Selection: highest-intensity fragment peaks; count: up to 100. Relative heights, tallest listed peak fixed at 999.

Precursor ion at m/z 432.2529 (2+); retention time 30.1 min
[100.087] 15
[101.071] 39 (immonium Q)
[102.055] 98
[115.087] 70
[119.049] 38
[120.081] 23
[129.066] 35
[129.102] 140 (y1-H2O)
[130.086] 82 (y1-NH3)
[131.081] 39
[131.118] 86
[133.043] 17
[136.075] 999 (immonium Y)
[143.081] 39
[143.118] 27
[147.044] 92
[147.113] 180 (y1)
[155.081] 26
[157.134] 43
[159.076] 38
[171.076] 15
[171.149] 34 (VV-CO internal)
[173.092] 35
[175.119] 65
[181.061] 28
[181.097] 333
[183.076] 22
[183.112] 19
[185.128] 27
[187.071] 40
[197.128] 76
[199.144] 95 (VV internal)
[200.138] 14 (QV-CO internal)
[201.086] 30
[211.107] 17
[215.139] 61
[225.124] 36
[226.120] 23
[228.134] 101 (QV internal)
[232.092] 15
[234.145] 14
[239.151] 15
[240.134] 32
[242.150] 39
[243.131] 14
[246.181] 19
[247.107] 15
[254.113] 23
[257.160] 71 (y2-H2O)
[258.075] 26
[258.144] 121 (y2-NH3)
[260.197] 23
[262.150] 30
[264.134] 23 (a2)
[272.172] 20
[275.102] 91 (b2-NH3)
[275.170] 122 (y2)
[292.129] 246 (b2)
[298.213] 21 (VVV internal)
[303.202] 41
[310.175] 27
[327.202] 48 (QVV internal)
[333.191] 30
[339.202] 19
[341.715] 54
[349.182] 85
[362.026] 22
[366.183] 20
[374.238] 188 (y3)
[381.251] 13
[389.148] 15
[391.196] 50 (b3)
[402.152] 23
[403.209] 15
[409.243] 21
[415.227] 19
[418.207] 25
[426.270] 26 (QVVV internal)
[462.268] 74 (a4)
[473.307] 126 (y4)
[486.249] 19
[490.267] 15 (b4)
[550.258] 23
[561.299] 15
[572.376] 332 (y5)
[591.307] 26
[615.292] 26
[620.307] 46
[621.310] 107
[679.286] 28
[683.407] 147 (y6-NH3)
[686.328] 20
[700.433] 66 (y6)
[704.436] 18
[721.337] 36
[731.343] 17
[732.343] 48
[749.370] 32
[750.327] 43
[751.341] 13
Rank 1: YQVVVQK
Match confidence: 99%
Competing matches: n/a
PTMs: none | Bond coverage: 6 of 6 | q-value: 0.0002 | Order taken from the database: none

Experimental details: The sample was sourced from Marchantia polymorpha. The sample: run type: fraction series; material: thallus with rhizoids; pooled conditions: Tak-1, Tak-2, Mpfer-1, Mpmri-1; extract: strong cation exchange fractionation; fraction: SCX fraction 5. Cleavage enzyme: trypsin. Fragmentation by HCD; spectra measured on Q Exactive Plus.